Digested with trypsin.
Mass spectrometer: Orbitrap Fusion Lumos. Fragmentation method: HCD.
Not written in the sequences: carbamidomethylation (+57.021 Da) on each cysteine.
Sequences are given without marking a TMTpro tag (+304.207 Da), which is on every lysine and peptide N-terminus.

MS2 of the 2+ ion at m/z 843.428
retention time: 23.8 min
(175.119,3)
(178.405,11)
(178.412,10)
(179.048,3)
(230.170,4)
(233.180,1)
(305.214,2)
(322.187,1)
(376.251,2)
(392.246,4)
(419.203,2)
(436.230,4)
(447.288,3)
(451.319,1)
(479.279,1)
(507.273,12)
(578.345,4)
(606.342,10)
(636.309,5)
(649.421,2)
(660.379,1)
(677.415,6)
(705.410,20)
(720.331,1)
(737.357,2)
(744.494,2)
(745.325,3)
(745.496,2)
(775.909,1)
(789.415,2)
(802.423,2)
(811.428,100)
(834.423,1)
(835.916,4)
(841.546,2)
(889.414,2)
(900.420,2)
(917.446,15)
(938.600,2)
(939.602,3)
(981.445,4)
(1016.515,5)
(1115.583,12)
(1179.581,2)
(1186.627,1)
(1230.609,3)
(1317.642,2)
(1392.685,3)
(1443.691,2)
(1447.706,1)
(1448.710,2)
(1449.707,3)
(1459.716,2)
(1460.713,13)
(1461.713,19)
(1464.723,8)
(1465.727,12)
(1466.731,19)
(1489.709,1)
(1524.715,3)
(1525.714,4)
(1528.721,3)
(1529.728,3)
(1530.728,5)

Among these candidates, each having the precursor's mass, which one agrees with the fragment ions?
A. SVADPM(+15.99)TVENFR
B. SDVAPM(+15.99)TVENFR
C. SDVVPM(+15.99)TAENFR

C.

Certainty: 99%
What each peak is:
ion	m/z
y_1	175.12
intact tag	305.21
y_2	322.19
b_1	392.25
y_3-NH3	419.20
y_3	436.23
a_2	479.28
b_2	507.27
a_3	578.35
b_3	606.34
y_5	636.31
a_4	677.42
b_4	705.41
y_6-NH3	720.33
y_6	737.36
precursor-CH4SO²⁺	811.43
precursor-H2O²⁺	834.42
y_8-CH4SO	917.45
y_8	981.45
y_9-CH4SO	1016.52
y_10-CH4SO	1115.58
y_10	1179.58
b_9-CH4SO	1186.63
y_11-CH4SO	1230.61